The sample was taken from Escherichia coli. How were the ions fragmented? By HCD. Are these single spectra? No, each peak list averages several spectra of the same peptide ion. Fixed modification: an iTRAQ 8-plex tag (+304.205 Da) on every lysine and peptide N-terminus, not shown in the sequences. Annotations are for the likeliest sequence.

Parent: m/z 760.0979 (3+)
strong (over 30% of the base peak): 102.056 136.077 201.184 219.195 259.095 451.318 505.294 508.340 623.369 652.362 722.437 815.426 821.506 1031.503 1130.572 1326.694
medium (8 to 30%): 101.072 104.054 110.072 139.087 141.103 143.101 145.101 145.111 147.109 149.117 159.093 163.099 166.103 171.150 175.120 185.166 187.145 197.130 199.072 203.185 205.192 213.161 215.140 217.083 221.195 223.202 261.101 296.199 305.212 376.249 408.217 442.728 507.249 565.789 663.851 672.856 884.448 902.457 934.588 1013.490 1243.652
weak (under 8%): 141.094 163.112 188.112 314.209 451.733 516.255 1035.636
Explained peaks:
451.318 → y1
508.340 → y2
623.369 → y3
722.437 → y4
821.506 → y5
934.588 → y6
1035.636 → y7
376.249 → b1
505.294 → b2
652.362 → b3
815.426 → b4
902.457 → b5
1031.503 → b6
1130.572 → b7
1243.652 → b8
884.448 → b5-H2O
1013.490 → b6-H2O
1326.694 → b9-H2O
185.166 → internal VL-CO
187.145 → internal LT-CO
197.130 → internal LT-H2O
199.072 → internal SE-H2O
213.161 → internal VL
215.140 → internal LT
217.083 → internal SE
296.199 → internal VLT-H2O
314.209 → internal VLT
102.056 → immonium E
136.077 → immonium Y
305.212 → whole tag
Possible identities:
  AEFYSEVLTIVVDGK: confident, 99%
Mods: only the fixed ones
Cleavages seen: 14 of 14
Protein match: Large ribosomal subunit protein bL25 (rplY, P68919)
Protein positions: 54-68
Residues the ladder does not order: none